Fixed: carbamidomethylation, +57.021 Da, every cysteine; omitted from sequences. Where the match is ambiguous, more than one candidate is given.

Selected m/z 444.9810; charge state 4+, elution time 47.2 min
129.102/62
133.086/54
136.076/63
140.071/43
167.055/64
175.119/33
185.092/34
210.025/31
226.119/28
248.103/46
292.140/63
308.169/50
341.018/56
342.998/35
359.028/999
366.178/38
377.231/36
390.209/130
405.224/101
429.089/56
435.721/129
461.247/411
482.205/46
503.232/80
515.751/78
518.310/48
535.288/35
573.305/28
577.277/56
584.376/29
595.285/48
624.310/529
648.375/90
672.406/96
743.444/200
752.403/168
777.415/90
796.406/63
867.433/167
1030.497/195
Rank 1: QTPGHLIYDKYASQR (secure)
Matched intensity: 46%
Bonds covered: 7 of 14
Neutral mass: 1775.895 Da
Residues the ladder does not order: Q1-I7, S13-Q14
Fragment annotation:
129.102/62 <?>
133.086/54 <?>
136.076/63 <imm. Y>
140.071/43 <?>
167.055/64 <?>
175.119/33 <y1>
185.092/34 <?>
210.025/31 <?>
226.119/28 <?>
248.103/46 <?>
292.140/63 <internal-PGH>
308.169/50 <?>
341.018/56 <?>
342.998/35 <?>
359.028/999 <?>
366.178/38 <b4-18>
377.231/36 <?>
390.209/130 <y3>
405.224/101 <internal-PGHL>
429.089/56 <?>
435.721/129 <?>
461.247/411 <y4>
482.205/46 <?>
503.232/80 <b5-18>
515.751/78 <y8^2+>
518.310/48 <internal-PGHLI>
535.288/35 <?>
573.305/28 <?>
577.277/56 <?>
584.376/29 <?>
595.285/48 <?>
624.310/529 <y5>
648.375/90 <?>
672.406/96 <?>
743.444/200 <?>
752.403/168 <y6>
777.415/90 <?>
796.406/63 <?>
867.433/167 <y7>
1030.497/195 <y8>

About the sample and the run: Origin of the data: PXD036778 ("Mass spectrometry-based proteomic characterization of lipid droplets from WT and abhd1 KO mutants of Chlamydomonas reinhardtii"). The sample was sourced from Chlamydomonas reinhardtii. Sample details: material: isolated lipid droplets; treatment: nitrogen starvation; genotype: abhd1-2 knockout. Proteins were subjected to digestion with trypsin. MS used: Q Exactive HF.